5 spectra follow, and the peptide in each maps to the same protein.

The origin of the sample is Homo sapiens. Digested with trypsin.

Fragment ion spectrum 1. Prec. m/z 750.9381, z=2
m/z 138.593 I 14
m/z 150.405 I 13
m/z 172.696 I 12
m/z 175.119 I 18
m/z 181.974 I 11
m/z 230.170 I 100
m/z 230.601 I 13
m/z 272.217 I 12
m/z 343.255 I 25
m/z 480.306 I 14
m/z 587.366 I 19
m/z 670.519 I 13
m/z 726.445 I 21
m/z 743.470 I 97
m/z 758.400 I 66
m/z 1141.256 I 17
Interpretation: (+229.16)-LHYDPNK(+229.16)R
Probability: 0.98
Ion assignments: 175.119 y1, 230.170 intact tag, 343.255 b1, 480.306 b2, 726.445 y4-17, 743.470 y4, 758.400 b4

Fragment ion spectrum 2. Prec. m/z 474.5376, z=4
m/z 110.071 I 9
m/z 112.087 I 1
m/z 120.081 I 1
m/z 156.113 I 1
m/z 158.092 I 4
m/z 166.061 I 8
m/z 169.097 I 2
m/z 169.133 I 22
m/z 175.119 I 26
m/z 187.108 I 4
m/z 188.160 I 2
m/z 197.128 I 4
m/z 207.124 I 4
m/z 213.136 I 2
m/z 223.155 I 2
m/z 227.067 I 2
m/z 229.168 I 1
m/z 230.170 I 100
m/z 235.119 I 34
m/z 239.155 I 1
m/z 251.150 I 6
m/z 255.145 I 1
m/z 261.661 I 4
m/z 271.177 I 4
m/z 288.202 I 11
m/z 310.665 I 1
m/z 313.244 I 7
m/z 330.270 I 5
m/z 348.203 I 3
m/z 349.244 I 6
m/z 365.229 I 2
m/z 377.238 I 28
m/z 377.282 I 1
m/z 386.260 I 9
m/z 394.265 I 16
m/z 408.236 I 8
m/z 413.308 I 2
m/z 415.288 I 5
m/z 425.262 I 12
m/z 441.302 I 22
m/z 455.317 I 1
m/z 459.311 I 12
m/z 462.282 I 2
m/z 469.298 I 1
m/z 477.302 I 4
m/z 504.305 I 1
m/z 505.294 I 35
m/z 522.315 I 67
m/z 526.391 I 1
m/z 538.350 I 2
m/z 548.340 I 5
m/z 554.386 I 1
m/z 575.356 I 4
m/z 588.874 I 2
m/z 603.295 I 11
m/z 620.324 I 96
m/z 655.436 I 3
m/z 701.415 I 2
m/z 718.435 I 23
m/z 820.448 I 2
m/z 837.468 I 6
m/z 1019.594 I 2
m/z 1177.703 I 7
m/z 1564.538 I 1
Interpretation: (+229.16)-FQDVTK(+229.16)PVPHLR
Probability: 0.99
Ion assignments: 110.071 imm H, 112.087 imm R-17, 120.081 imm F, 158.092 y1-17, 169.133 int. PV-28, 175.119 y1, 197.128 int. PV, 207.124 int. PH-28, 213.136 y3(2+), 223.155 int. HL-28, 230.170 intact tag, 235.119 int. PH, 251.150 int. HL, 261.661 y4(2+), 271.177 y2-17, 288.202 y2, 348.203 int. PHL, 349.244 a1, 377.238 b1, 408.236 y3-17, 425.262 y3, 441.302 int. TK(+229.16)-18, 455.317 int. K(+229.16)P, 459.311 int. TK(+229.16), 477.302 a2, 504.305 y4-18, 505.294 b2, 522.315 y4, 538.350 y7(2+), 554.386 int. K(+229.16)PV, 588.874 y8(2+), 603.295 b3-17, 620.324 b3, 655.436 int. VTK(+229.16)P, 701.415 y6-17, 718.435 y6, 820.448 b5, 1177.703 b6

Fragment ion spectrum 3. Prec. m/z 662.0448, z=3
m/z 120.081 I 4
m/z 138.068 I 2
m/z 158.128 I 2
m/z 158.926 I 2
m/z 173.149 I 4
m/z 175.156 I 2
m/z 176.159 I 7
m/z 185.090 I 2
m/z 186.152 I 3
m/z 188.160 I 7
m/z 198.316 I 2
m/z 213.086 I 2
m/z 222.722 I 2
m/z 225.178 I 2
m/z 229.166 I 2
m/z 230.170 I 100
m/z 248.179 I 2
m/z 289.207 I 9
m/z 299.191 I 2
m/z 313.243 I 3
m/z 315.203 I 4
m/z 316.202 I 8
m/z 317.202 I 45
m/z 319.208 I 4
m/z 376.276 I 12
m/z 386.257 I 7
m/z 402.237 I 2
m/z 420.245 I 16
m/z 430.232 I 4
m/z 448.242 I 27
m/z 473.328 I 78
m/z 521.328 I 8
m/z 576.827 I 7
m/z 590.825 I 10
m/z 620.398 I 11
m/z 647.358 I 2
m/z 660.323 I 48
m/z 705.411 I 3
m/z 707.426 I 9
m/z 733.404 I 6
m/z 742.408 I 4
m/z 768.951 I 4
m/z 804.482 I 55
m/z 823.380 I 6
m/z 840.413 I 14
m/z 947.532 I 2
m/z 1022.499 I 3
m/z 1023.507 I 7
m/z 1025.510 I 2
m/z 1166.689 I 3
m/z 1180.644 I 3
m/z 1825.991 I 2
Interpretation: (+229.16)-SMPDYK(+229.16)PSFPK(+229.16)
Probability: 0.99
Ion assignments: 120.081 imm F, 185.090 int. PS, 213.086 int. PD, 230.170 intact tag, 289.207 a1, 317.202 b1, 376.276 y1, 420.245 a2, 430.232 b2-18, 448.242 b2, 473.328 y2, 521.328 int. YK(+229.16), 590.825 b6(2+), 620.398 y3, 660.323 b4, 705.411 int. YK(+229.16)PS, 707.426 y4, 733.404 int. PDYK(+229.16), 768.951 y9(2+), 804.482 y5, 823.380 b5, 1180.644 b6

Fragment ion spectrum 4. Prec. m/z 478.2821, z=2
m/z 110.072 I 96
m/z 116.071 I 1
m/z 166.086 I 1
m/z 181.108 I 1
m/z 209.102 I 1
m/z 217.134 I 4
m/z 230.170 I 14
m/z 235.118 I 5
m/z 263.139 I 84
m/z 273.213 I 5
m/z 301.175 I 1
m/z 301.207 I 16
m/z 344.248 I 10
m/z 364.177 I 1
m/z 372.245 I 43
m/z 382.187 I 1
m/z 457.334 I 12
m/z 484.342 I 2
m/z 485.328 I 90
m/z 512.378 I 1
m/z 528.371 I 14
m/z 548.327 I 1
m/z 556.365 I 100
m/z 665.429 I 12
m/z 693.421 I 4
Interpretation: (+229.16)-AALAHPF
Probability: 0.99
Ion assignments: 110.072 imm H, 166.086 y1, 181.108 int. AH-28, 209.102 int. AH, 230.170 intact tag, 235.118 int. HP, 263.139 y2, 273.213 a1, 301.207 b1, 344.248 a2, 372.245 b2, 382.187 y3-18, 457.334 a3, 485.328 b3, 528.371 a4, 556.365 b4, 665.429 a5, 693.421 b5

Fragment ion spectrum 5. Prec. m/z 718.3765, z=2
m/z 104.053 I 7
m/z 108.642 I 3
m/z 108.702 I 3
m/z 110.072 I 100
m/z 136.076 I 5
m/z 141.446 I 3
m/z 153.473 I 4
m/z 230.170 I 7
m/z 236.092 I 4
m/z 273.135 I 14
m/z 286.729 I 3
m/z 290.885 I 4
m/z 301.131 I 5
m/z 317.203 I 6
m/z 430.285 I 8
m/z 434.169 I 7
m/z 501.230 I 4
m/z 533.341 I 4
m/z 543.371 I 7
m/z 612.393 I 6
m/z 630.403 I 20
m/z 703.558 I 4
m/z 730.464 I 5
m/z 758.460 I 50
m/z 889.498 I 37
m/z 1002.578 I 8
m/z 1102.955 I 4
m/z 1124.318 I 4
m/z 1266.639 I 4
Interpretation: (+229.16)-SLLSQMLHYD
Probability: 0.99
Ion assignments: 104.053 imm M, 110.072 imm H, 136.076 imm Y, 230.170 intact tag, 273.135 int. HY-28, 301.131 int. HY, 317.203 b1, 430.285 b2, 434.169 y3, 543.371 b3, 612.393 b4-18, 630.403 b4, 730.464 a5, 758.460 b5, 889.498 b6, 1002.578 b7

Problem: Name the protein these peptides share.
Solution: Cyclin-dependent kinase 2 (CDK2, P24941).

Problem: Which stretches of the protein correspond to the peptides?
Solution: SMPDYKPSFPK (232-242), SLLSQMLHYD (261-270), LHYDPNKR (267-274), AALAHPF (279-285), FQDVTKPVPHLR (286-297).

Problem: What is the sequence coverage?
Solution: They account for 44 of the protein's 298 residues (15%).